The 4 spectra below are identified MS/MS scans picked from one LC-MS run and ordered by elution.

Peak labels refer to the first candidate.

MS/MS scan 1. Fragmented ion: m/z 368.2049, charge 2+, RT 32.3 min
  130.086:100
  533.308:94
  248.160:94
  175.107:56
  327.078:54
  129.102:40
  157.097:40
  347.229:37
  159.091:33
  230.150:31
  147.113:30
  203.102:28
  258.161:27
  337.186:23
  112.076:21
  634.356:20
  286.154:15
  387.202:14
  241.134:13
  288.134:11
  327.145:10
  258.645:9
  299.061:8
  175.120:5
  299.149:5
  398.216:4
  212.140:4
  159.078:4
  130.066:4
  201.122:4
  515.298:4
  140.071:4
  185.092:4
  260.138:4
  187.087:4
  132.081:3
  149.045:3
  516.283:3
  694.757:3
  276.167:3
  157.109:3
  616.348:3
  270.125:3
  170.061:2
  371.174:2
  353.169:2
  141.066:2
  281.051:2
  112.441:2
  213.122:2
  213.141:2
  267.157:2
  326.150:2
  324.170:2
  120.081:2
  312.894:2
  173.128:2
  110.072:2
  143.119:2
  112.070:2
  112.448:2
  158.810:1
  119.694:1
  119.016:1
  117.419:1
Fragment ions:
y1 +K 147.11
y2 +T 248.16
y3 +V 347.23
y4 +W 533.31
y4 2+ 267.16
y5 +T 634.36
b2 +TT 203.10
y1-H2O 129.10
y1-NH3 130.09
y2-H2O 230.15
y4-H2O 515.30
y4-NH3 516.28
y4-NH3 2+ 258.65
y5-H2O 616.35
b2-H2O 185.09
b3-H2O 371.17
a2 175.11
int(VT-CO) 173.13
int(VT) 201.12
int(WV-CO) 258.16
int(TW-CO) 260.14
int(TW-H2O) 270.13
int(WV) 286.15
int(TW) 288.13
int(TWV) 387.20
immonium W 159.09
Leading candidate: TTWVTK
Reliability: 99%
Runners-up: none in contention
Calculated monoisotopic mass: 734.3963 Da; Error: -1.4 ppm; Bond coverage: 5 of 5; Protein match: Heterogeneous nuclear ribonucleoprotein U (HNRNPU, Q00839); Order taken from the database: none

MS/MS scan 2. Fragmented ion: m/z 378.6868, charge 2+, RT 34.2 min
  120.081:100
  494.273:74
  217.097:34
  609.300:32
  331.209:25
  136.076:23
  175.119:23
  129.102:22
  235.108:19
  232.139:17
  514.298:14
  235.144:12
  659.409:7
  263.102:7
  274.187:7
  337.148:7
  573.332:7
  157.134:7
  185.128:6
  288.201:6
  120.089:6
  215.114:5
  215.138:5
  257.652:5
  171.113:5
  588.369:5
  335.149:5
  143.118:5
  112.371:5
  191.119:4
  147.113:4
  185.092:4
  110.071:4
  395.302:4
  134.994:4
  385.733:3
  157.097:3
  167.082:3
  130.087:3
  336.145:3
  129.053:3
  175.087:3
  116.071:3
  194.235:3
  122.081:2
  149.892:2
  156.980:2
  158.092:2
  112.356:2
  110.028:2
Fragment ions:
y1 +R 175.12
y2 +G 232.14
y3 +V 331.21
y4 +Y 494.27
y5 +D 609.30
b2 +FD 263.10
y1-NH3 158.09
y2-NH3 215.11
a2 235.11
int(VG-CO) 129.10
int(VG) 157.10
immonium F 120.08
immonium Y 136.08
Leading candidate: FDYVGR
Reliability: 98%
Runners-up: none in contention
Calculated monoisotopic mass: 755.3602 Da; Error: -1.6 ppm; Bond coverage: 5 of 5; Order taken from the database: none

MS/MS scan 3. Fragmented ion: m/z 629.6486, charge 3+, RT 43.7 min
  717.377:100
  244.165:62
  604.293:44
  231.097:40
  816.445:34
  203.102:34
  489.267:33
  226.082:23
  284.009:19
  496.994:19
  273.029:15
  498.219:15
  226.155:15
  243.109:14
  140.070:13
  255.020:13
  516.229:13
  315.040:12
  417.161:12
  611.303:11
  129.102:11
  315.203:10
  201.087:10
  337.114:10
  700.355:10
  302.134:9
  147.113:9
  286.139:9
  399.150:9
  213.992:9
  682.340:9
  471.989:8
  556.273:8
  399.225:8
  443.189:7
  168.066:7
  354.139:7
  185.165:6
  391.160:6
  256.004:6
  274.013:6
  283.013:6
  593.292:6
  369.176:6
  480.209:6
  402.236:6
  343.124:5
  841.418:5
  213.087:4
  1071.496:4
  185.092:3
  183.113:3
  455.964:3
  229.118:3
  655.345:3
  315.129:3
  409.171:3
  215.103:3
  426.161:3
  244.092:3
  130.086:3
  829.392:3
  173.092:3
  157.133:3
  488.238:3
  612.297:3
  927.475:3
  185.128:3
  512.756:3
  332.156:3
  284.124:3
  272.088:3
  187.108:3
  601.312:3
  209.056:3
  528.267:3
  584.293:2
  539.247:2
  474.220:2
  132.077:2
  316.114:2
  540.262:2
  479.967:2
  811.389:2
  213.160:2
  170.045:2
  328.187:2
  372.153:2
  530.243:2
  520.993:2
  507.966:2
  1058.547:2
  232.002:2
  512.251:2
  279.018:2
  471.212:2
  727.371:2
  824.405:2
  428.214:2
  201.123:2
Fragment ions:
y1 +K 147.11
y2 +P 244.17
y3 +A 315.20
y4 +S 402.24
y5 +S 489.27
y6 +D 604.29
y7 +L 717.38
y8 +V 816.45
y10 +NQ 1058.55
b2 +TE 231.10
b3 +A 302.13
b4 +D 417.16
b5 +V 516.23
b7 +LA 700.36
b8 +E 829.39
b10 +NQ 1071.50
y1-H2O 129.10
y1-NH3 130.09
y2-H2O 226.16
y9-NH3 927.48
b2-H2O 213.09
b3-H2O 284.12
b4-H2O 399.15
b5-H2O 498.22
b6-H2O 611.30
b7-H2O 682.34
b8-H2O 811.39
a2 203.10
a5 488.24
int(LA-CO) 157.13
int(EA-CO) 173.09
int(LA) 185.13
int(VL-CO) 185.17
int(DV-CO) 187.11
int(EA) 201.09
int(LD-CO) 201.12
int(VL) 213.16
int(DV) 215.10
int(EN-H2O) 226.08
int(LD) 229.12
int(NQ) 243.11
int(EN) 244.09
int(ADV) 286.14
int(AEN) 315.13
int(EAD) 316.11
int(DVL) 328.19
int(ENQ-H2O) 354.14
int(ENQ) 372.15
int(ADVL) 399.23
int(LAEN) 428.21
int(AENQ) 443.19
Leading candidate: TEADVLAENQVLDSSAPK
Reliability: 99%
Runners-up: none in contention
Calculated monoisotopic mass: 1885.9269 Da; Error: -1.6 ppm; Bond coverage: 14 of 17; Protein match: FMR1-interacting protein NUFIP1 (NUFIP1, Q9UHK0); Order taken from the database: T1-E2, L6-A7, N9-Q10

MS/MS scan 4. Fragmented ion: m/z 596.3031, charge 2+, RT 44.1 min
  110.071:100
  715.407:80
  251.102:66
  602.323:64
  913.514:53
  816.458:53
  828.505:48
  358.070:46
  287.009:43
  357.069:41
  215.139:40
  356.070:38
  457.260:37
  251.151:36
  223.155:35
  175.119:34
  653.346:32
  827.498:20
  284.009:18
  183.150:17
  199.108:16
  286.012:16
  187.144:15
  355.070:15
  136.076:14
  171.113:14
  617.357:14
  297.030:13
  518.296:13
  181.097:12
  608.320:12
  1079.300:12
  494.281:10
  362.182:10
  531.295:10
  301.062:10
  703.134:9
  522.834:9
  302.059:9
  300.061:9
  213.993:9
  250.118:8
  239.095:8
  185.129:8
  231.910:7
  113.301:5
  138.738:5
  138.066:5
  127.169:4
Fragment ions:
y1 +R 175.12
y4 +NIE 531.30
y5 +A 602.32
y6 +L 715.41
y7 +T 816.46
y8 +P 913.51
y8 2+ 457.26
a2 251.10
immonium Y 136.08
Leading candidate: N[+0.9840]YPTLANIER
Reliability: 99%
Runners-up: none in contention
Calculated monoisotopic mass: 1190.5932 Da; Error: -1.3 ppm; Bond coverage: 6 of 9; Protein match: FMR1-interacting protein NUFIP1 (NUFIP1, Q9UHK0); Order taken from the database: N1-Y2, N7-E9

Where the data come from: The material is from Homo sapiens. The digesting enzyme was trypsin. The method of fragmentation was HCD.